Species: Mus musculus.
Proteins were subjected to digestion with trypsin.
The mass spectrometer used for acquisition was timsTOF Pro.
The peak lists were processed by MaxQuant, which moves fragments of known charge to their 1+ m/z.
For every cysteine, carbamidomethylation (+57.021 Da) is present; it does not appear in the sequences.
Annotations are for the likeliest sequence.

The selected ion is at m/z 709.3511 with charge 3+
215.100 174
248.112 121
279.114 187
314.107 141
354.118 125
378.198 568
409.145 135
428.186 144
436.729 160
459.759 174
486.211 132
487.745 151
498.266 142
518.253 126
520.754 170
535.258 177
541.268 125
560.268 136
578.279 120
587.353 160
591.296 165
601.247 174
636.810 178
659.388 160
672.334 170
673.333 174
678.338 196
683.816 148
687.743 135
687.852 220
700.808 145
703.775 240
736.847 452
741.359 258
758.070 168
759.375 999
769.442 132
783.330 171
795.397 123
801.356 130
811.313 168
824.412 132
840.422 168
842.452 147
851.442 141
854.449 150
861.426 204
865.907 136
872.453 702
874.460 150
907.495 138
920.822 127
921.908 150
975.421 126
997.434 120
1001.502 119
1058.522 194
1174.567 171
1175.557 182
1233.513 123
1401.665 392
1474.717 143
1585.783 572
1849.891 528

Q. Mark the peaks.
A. y(7) (759.375), y(8) (872.453), y(15) (1585.783), b(3) (378.198), y(17) (1849.891), y(14)++ (736.847), y(13) (1401.665), y(7)-H2O (741.359), y(10) (1058.522), y(12)++ (636.810), y(6) (672.334), y(10)-H2O++ (520.754), y(8)++ (436.729), y(8)-H2O (854.449), y(16)-H2O++ (865.907), b(4) (541.268), y(11)-H2O++ (578.279), y(9) (1001.502)

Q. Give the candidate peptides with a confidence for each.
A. LYTYIAEVDGEISSSHVSR (0.99)

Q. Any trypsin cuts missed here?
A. None.

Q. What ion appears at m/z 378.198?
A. The ion at m/z 378.198 is b(3), corresponding to the first 3 residues (LYT), charge 1+.

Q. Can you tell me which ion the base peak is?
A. Ion y(7) is the peak at m/z 759.375: the last 7 residues (SSSHVSR), charge 1+.

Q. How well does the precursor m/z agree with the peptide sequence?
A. Theoretical m/z 709.3515; mass error -0.6 ppm.